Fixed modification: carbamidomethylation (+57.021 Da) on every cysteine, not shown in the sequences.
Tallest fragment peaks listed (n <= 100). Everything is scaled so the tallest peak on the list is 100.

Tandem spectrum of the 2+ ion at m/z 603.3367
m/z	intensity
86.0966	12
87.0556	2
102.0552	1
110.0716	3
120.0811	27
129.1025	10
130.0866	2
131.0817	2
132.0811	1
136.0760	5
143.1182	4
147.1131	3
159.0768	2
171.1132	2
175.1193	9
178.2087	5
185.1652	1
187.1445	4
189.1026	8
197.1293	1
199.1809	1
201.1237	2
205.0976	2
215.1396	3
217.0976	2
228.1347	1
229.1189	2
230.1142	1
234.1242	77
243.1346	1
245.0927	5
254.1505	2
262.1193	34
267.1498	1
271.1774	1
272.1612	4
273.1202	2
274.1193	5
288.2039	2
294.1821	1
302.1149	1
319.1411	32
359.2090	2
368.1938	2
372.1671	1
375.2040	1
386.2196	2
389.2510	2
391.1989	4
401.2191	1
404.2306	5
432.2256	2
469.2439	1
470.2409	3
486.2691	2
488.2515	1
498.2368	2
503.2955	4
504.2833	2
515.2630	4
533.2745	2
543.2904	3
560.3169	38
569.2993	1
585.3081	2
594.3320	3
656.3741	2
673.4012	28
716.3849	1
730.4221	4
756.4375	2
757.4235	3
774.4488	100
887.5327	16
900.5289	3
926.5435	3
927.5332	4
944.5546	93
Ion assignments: no ion series assigned
Proposed sequence: none found
Precursor neutral mass: 1204.659 Da

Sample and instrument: The sample is from Borreliella burgdorferi. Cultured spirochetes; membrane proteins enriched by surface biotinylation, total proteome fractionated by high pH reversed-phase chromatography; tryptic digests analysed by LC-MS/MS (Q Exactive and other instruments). Conditions of this sample: run type: fraction series; strain: B31-5A4; extract: total proteome, high pH reversed-phase fractionation; fraction: fraction 10.